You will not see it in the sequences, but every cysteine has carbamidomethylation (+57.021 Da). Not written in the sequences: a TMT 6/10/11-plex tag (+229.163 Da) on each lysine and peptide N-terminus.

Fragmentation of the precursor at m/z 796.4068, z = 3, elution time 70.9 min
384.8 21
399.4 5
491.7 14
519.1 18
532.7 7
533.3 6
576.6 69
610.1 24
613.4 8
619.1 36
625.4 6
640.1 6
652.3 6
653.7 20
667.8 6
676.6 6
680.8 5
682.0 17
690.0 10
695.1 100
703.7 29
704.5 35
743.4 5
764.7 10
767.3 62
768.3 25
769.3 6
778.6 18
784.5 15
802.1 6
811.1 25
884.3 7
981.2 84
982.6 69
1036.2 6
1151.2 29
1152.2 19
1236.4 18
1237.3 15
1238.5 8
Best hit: TLHADPGDDPGTPSPSPEVIR
Probability correct: 90%
Mods: only the fixed ones
Molecular formula: C100[13C]4H164N27[15N]O36
Backbone bonds with an ion: 9 of 20
Protein's organism: Homo sapiens
Assigned peaks: 613.4 -> y5, 399.4 -> y7^2, 884.3 -> y8, 981.2 -> y9, 1236.4 -> y12, 619.1 -> y12^2, 676.6 -> y13^2, 811.1 -> y16^2, 652.3 -> b4, 767.3 -> b5, 1036.2 -> b8, 519.1 -> b8^2, 1151.2 -> b9, 576.6 -> b9^2, 653.7 -> b11^2, 703.7 -> b12^2, 532.7 -> y10-H2O^2, 743.4 -> b13-H2O^2, 610.1 -> y12-NH3^2 or y12-H2O^2, 768.3 -> b5+i, 1152.2 -> b9+i, 1237.3 -> y12+i

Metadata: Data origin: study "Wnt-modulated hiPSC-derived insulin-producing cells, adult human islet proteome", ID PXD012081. The biological source of the sample is Homo sapiens. Sample details: run type: fraction series; material: hiPSC-derived pancreatic endocrine cells and adult pancreatic islets (mixed in TMT pool); extract: basic pH reversed-phase peptide fraction. Proteins were digested with trypsin. Spectra were recorded on Orbitrap Fusion using CID fragmentation. The fragment scans are low resolution (about ±0.5 m/z).